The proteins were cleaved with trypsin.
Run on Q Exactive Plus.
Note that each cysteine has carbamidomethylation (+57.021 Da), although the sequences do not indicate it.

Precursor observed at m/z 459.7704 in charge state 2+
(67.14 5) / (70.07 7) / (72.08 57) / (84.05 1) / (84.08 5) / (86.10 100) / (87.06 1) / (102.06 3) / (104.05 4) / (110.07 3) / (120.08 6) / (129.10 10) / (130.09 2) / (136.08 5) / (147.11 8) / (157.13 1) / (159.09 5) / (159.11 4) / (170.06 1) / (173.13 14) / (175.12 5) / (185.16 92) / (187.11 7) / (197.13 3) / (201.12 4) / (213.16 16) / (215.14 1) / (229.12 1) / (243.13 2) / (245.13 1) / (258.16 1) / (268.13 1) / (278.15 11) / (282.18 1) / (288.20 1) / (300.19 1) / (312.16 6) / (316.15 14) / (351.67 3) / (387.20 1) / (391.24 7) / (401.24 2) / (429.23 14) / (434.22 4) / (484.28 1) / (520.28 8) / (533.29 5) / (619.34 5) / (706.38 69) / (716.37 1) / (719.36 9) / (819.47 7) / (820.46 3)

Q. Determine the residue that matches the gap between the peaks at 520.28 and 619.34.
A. A difference of 99.06 is observed; it matches valine (V), residue mass 99.07.

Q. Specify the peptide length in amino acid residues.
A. A total of 8 residues.

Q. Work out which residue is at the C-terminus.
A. Lysine, K.

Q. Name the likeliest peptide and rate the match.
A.
- VISVELMK - 0.99

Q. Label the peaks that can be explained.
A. 72.08 -> V immonium | 84.05 -> E-H2O immonium | 84.08 -> K-NH3 immonium | 86.10 -> L/I immonium | 102.06 -> E immonium | 104.05 -> M immonium | 129.10 -> y1-H2O | 130.09 -> y1-NH3 | 147.11 -> y1 | 159.11 -> internal SV-CO | 173.13 -> internal IS-CO | 185.16 -> a2 | 187.11 -> internal SV | 201.12 -> internal IS | 213.16 -> b2 | 215.14 -> internal EL-CO | 229.12 -> internal VE | 243.13 -> internal EL | 245.13 -> internal LM | 278.15 -> y2 | 282.18 -> b3-H2O | 300.19 -> b3 | 316.15 -> internal SVE | 391.24 -> y3 | 429.23 -> internal ISVE | 520.28 -> y4 | 619.34 -> y5 | 706.38 -> y6 | 819.47 -> y7

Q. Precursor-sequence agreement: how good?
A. The computed m/z is 459.7701; the error is therefore +0.7 ppm.